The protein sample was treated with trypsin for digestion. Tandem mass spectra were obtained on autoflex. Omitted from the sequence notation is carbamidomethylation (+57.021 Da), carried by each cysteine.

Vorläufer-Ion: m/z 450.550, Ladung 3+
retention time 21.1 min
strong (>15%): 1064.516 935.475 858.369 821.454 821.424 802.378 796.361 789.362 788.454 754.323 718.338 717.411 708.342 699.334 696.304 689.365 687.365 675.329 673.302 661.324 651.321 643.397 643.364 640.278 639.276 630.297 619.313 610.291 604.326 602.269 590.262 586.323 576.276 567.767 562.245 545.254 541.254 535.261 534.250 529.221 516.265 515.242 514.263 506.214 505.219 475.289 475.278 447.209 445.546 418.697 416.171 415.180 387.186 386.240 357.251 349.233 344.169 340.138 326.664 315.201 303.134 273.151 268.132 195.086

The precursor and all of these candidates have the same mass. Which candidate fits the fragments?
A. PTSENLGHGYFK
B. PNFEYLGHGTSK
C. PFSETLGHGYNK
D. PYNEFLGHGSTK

Which one? A, PTSENLGHGYFK. The counts of b and y ions that match are 13 for A, 1 for B, 4 for C and 1 for D.

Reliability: confident, 99%
What each peak is:
- y4, 514.26
- y5, 651.32
- y6, 708.34
- y7, 821.42
- y8, 935.48
- y9, 1064.52
- y10²⁺, 576.28
- b4, 415.18
- b5, 529.22
- b7, 699.33
- b8²⁺, 418.70
- b9²⁺, 447.21
- b11²⁺, 602.27
- y10-NH3²⁺, 567.77
- b3-H2O, 268.13
- a4, 387.19
- precursor²⁺, 675.33
- int. HGYF, 505.22